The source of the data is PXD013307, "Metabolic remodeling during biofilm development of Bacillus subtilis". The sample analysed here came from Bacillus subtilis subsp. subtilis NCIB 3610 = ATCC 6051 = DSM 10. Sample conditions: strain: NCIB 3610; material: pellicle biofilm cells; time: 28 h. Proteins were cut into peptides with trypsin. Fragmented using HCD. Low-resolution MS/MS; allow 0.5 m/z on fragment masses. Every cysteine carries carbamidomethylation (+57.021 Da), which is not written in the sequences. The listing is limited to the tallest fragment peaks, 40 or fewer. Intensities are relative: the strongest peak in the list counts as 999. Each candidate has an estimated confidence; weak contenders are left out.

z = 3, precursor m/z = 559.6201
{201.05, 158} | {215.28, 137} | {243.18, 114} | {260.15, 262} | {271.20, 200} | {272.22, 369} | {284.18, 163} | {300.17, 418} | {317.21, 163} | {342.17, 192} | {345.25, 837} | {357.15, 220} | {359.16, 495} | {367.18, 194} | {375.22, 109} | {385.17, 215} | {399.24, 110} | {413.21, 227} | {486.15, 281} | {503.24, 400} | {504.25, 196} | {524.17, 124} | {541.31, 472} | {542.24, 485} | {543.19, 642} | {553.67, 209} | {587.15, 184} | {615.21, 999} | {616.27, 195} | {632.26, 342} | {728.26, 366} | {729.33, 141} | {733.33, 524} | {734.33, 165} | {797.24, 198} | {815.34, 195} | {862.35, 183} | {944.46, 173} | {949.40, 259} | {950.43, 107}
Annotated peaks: y4 503.24; y5 632.26; y6 733.33; y6^2 367.18; y7 862.35; y8 949.40; b3 357.15; b4 486.15; b5 615.21; b6 728.26; b7 815.34; b8 944.46; y3-NH3 or b7-H2O^2 399.24; a5 or y10-H2O^2 587.15; precursor-H2O^3 553.67; b5 13C 616.27; b6 13C 729.33; y6 13C 734.33; y8 13C 950.43
Proposed sequence: RAEEELSETESIRK (prob. 0.99)
PTMs: none
Calculated monoisotopic mass: 1675.8377 Da
Mass error: +0.5 ppm
Matched intensity: 46%
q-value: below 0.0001
From protein: Putative endonuclease MutS2 (mutSB, P94545)
Species: Bacillus subtilis